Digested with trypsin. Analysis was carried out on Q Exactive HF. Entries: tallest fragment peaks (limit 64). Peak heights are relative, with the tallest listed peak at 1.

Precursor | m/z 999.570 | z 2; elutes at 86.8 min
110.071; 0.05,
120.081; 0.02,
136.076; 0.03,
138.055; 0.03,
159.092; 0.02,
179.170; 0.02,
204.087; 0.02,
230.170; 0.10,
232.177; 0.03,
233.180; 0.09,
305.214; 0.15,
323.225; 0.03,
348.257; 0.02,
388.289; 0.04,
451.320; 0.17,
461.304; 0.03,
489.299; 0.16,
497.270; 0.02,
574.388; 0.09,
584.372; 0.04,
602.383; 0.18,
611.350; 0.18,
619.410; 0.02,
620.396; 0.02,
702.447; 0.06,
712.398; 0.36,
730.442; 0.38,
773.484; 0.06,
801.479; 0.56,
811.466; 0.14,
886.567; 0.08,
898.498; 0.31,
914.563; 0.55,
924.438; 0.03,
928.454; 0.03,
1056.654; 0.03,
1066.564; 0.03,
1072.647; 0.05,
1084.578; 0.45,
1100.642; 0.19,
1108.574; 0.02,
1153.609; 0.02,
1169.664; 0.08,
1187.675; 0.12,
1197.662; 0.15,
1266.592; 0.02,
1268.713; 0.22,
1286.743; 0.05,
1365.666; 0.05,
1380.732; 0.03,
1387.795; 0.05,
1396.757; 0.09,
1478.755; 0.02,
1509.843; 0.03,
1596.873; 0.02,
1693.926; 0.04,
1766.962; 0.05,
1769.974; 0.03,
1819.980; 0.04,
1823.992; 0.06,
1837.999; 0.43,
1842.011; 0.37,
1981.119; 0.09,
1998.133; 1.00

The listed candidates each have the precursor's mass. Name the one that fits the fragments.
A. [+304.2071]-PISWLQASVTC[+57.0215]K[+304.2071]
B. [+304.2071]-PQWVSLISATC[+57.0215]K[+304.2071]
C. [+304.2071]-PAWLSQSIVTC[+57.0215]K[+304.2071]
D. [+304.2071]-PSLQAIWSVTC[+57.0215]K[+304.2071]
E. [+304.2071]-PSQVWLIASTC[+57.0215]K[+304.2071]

D, [+304.2071]-PSLQAIWSVTC[+57.0215]K[+304.2071]. How many b and y ions match? 12 for A, 6 for B, 8 for C, 19 for D and 8 for E.

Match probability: 99%
Peaks accounted for:
- immonium W, 159.09
- tag ion, 305.21
- y1, 451.32
- a2, 461.30
- b2, 489.30
- a3, 574.39
- b3-H2O, 584.37
- b3, 602.38
- y2, 611.35
- a4, 702.45
- y3, 712.40
- b4, 730.44
- a5, 773.48
- b5, 801.48
- y4, 811.47
- a6, 886.57
- y5, 898.50
- b6, 914.56
- y6-H2O, 1066.56
- a7, 1072.65
- y6, 1084.58
- b7, 1100.64
- b8-H2O, 1169.66
- b8, 1187.68
- y7, 1197.66
- b9, 1286.74
- b10, 1387.80
- y9, 1396.76
- y10, 1509.84
- y11, 1596.87
- prec, 1998.13